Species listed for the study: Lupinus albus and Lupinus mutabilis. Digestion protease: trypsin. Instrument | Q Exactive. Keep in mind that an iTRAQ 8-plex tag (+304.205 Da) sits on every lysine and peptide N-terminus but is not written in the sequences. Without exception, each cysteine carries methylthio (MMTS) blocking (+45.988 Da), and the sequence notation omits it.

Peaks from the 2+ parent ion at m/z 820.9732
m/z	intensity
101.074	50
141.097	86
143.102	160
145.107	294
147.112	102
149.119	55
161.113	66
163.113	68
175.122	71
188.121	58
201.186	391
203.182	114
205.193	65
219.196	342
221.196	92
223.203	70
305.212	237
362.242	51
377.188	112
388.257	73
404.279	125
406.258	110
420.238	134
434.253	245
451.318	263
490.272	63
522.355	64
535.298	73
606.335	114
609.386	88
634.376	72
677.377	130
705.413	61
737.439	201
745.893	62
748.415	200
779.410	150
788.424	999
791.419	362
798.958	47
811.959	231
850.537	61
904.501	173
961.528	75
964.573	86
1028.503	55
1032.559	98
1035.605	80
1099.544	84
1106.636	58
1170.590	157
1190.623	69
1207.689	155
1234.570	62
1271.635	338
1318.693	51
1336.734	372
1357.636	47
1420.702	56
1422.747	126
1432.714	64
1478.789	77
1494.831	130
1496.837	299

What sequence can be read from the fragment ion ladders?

With m/z 820.9732 and charge 2+, the precursor has a neutral mass of 1639.932 Da.

With water plus a proton (19.018) as the starting point, the y ladder from the C-terminus reads:
y1 451.318: +432.300 = K(+304.21)
y2 522.355: +71.037 = A
y3 609.386: +87.031 = S
y? 737.439: +128.053 = a gap consistent with Q, or A + G
y? 850.537: +113.098 = L/I
y? 964.573: +114.036 = N
y? 1035.605: +71.032 = A
y? 1106.636: +71.031 = A
y? 1207.689: +101.053 = T
From the end of the y ladder to the whole peptide (MH+): 433.25 = E with the terminal +304.21

The b-ion series, read from the N-terminus, with a start of 1.007 (one proton):
b1 434.253: +433.246 = E with the terminal +304.21
b2 535.298: +101.045 = T
b3 606.335: +71.037 = A
b4 677.377: +71.042 = A
b5 791.419: +114.042 = N
b6 904.501: +113.082 = L/I
b7 961.528: +57.027 = G
b8 1032.559: +71.031 = A
b10 1190.623: +158.064 = a gap consistent with A + S, or G + T
How far from the last b ion to MH+ minus water? 432.31 = K(+304.21)

With a calculated mass of 1639.935 Da, ETAANIGASAK is the matched peptide. Note that the steps do not separate L from I.

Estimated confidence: very high
Ions assigned: 451.318 (y1), 522.355 (y2), 609.386 (y3), 737.439 (y5), 850.537 (y6), 964.573 (y7), 1035.605 (y8), 1106.636 (y9), 1207.689 (y10), 434.253 (b1), 535.298 (b2), 606.335 (b3), 677.377 (b4), 791.419 (b5), 904.501 (b6), 961.528 (b7), 1032.559 (b8), 1190.623 (b10), 406.258 (a1), 811.959 (precursor-H2O++), 305.212 (cleaved tag)